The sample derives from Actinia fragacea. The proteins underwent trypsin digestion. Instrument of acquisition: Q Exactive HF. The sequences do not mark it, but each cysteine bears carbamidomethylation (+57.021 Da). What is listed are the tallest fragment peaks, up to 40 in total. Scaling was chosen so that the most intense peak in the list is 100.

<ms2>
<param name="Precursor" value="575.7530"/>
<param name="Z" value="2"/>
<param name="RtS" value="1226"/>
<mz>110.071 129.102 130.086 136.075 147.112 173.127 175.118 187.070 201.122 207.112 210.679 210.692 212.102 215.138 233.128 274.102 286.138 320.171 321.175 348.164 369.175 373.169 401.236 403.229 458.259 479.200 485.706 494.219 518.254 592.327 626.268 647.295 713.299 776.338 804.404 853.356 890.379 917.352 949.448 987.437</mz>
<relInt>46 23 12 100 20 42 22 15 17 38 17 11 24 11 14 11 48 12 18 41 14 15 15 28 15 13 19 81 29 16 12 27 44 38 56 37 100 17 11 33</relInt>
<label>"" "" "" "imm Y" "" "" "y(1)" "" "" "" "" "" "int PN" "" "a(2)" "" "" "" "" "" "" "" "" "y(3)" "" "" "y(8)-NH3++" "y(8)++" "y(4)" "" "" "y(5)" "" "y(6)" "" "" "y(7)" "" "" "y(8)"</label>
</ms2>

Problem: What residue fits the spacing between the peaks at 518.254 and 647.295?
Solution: With a residue mass of 129.043, glutamate (E) matches the gap of 129.041.

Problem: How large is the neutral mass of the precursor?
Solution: That works out to 1149.491 Da: (m/z − 1.00728) × 2.

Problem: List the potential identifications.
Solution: YPNEEDVER
Confidence in the match: 0.99

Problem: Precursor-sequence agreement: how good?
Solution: With a calculated m/z of 575.7542, the error comes to -2.1 ppm.

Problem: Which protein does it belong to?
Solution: Uncharacterized protein LOC116289900 (LOC116289900, A0A6P8HAR1, Actinia tenebrosa), residues 141 to 149.